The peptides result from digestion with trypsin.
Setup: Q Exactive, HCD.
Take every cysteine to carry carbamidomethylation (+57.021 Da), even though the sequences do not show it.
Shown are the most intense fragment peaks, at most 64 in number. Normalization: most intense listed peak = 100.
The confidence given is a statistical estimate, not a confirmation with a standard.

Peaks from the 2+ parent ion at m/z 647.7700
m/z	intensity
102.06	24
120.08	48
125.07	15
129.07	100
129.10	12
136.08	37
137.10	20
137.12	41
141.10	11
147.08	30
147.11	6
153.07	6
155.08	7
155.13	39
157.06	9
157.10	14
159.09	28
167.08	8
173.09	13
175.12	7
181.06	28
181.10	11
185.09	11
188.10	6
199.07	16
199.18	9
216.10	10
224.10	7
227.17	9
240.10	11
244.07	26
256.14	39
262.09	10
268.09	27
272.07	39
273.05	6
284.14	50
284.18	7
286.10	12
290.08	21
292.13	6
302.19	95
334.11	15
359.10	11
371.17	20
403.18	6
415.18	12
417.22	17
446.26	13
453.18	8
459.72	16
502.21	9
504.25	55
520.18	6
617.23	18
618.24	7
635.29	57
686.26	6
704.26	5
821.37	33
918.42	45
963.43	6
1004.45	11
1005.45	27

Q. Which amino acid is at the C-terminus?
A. It is lysine (K).

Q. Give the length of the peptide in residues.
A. It contains 10 residues.

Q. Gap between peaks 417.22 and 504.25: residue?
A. The two peaks differ by 87.03; this matches serine (S), residue mass 87.03.

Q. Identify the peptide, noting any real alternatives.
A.
  ECSPWMSDFK[Label:13C(6)15N(2)] [confident]

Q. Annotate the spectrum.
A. 302.19 y2 | 635.29 y5 | 504.25 y4 | 284.14 int(PW) | 120.08 imm F | 918.42 y7 | 137.12 y1-H2O | 256.14 int(PW-CO) | 272.07 b2-H2O | 155.13 y1 | 821.37 y6 | 159.09 imm W | 1005.45 y8 | 102.06 a1 | 290.08 b2 | 371.17 int(SPW) | 417.22 y3 | 459.72 y7²⁺ | 334.11 int(MSD) | 157.10 int(SP-CO) | 415.18 int(PWM) | 359.10 b3-H2O | 185.09 int(SP) | 262.09 a2 | 502.21 int(SPWM) | 167.08 int(SP-H2O) | 284.18 y2-H2O | 520.18 int(WMSD)